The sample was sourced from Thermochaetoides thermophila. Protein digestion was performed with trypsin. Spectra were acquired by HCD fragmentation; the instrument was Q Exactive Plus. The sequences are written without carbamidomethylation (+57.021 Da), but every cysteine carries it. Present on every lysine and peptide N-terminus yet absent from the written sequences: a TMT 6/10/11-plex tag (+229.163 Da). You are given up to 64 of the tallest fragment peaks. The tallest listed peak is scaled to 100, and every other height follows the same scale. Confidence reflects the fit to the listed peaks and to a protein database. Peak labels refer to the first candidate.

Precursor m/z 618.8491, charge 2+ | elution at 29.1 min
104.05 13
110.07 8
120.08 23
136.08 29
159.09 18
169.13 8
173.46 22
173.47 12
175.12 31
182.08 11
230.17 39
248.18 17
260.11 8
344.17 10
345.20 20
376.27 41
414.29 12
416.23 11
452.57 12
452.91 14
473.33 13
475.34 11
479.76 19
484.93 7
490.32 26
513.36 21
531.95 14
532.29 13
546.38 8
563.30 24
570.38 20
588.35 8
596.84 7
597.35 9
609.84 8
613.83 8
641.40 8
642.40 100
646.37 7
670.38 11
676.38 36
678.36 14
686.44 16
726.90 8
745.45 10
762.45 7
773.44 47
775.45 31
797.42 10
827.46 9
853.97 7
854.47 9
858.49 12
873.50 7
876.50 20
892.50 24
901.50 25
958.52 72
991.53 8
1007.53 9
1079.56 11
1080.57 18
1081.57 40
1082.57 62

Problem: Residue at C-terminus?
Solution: Arginine, symbol R.

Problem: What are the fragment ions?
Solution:
  175.12 y1
  892.50 y7
  345.20 b1
  416.23 b2
  563.30 b3
  676.38 b4
  775.45 b5
  876.50 b6
  344.17 y2-NH3
  858.49 b6-H2O
  609.84 parent-H2O 2+
  120.08 imm(F)
  159.09 imm(W)
  230.17 whole tag

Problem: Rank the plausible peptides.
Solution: DAFLVTWR
Match confidence: very high

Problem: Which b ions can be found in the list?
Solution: b1, b2, b3, b4, b5 and b6.

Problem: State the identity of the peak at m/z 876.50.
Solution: m/z 876.50 is due to b6, that is, the first 6 residues (DAFLVT), charge 1+.